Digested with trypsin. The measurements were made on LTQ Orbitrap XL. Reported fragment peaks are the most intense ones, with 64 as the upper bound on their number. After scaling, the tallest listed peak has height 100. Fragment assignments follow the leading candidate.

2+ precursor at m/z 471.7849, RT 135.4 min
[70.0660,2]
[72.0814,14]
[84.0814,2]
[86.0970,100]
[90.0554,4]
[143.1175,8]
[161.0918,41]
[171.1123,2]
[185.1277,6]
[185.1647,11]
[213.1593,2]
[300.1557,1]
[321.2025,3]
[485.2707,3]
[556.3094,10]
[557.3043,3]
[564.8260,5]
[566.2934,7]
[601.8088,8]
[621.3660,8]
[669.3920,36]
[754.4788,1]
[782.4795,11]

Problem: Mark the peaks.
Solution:
ion	m/z
y1	90.0554
y2	161.0918
b5	485.2707
b6	556.3094
b7	669.3920
b8	782.4795
a8	754.4788
int. AL	185.1277
int. LDA	300.1557
imm(K-17)	84.0814
imm(L/I)	86.0970

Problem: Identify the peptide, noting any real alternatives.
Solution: AGKLDALLAA (very high, 99%)

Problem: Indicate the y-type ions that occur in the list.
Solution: y1 and y2.

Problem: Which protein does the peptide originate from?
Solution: Glutaredoxin (grxC, Q88CX6), residues 75 to 84.

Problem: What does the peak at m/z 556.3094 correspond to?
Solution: m/z 556.3094 is labelled b6, which refers to the first 6 residues (AGKLDA), charge 1+.